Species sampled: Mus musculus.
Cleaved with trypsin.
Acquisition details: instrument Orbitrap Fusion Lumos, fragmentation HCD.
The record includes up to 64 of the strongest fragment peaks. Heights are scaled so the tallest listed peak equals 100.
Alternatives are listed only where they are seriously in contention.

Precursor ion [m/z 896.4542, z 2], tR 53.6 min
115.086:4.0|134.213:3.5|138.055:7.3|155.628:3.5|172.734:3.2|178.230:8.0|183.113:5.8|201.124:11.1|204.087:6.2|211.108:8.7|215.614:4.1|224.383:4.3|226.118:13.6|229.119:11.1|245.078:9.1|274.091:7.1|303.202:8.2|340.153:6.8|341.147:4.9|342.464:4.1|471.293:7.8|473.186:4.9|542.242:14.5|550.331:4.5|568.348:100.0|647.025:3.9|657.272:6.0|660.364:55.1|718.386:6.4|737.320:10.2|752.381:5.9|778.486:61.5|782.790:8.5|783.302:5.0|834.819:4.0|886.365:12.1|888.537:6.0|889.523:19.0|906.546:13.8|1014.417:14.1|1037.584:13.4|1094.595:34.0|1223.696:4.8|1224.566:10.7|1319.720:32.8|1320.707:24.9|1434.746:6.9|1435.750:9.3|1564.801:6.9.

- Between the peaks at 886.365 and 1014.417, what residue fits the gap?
  The spacing comes out at 128.052. That corresponds to glutamine (Q), residue mass 128.059.

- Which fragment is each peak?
  a2	201.124
b2-H2O	211.108
int. PQ	226.118
b2	229.119
int. ED	245.078
y3	303.202
b3-H2O	340.153
int. DPQ	341.147
y5	471.293
b4	473.186
int. PQGMQ	542.242
y6	568.348
y13(2+)	660.364
b7-H2O	737.320
y8	778.486
b8	886.365
y9-NH3	889.523
y9	906.546
b9	1014.417
y10	1037.584
b11	1224.566
y13	1319.720
y14	1434.746
y14 13C	1435.750

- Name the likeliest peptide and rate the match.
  {"EVEDPQGMQPLPPAGVK": "99%"}